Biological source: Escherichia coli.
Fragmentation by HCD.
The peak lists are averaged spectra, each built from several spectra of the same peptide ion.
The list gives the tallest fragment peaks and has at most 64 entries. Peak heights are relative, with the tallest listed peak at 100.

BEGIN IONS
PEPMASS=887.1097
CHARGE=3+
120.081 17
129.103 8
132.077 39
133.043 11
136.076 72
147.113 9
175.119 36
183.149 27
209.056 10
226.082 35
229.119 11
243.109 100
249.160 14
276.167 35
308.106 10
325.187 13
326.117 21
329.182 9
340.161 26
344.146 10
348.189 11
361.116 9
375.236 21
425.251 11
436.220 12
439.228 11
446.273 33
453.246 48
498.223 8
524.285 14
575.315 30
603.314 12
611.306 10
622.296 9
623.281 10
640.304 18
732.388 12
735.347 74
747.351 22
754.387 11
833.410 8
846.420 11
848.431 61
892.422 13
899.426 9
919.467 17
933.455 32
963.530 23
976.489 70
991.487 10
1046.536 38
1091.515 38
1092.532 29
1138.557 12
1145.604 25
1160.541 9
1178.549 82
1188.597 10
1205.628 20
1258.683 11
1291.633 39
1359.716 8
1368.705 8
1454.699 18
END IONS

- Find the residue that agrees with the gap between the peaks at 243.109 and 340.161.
  Gap 97.052: proline (P), residue mass 97.053.

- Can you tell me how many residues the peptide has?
  24 residues in total.

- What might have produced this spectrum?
  * NQPIPLNNSNLYLSDGALC(+57.02)EAVTR: 99%

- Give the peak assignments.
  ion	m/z
y1	175.119
y2	276.167
y3	375.236
y4	446.273
y5	575.315
y6	735.347
y7	848.431
y8	919.467
y9	976.489
y10	1091.515
y11	1178.549
y12	1291.633
y13	1454.699
b2	243.109
b3	340.161
b4	453.246
b11	1205.628
b2-17	226.082
b4-17	436.220
b11-17	1188.597
a4	425.251
internal PLN	325.187
internal C(+57.02)EA	361.116
internal PLNN	439.228
internal PLNNSN	640.304
imm C(cam)	133.043
imm Y	136.076
y10 isotope	1092.532

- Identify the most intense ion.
  Identity of m/z 243.109: b2 - the first 2 residues (NQ), charge 1+.

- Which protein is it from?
  Putative acyl-CoA dehydrogenase AidB (aidB, P33224), residues 10 to 33.

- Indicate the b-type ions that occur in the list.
  b2, b3, b4 and b11.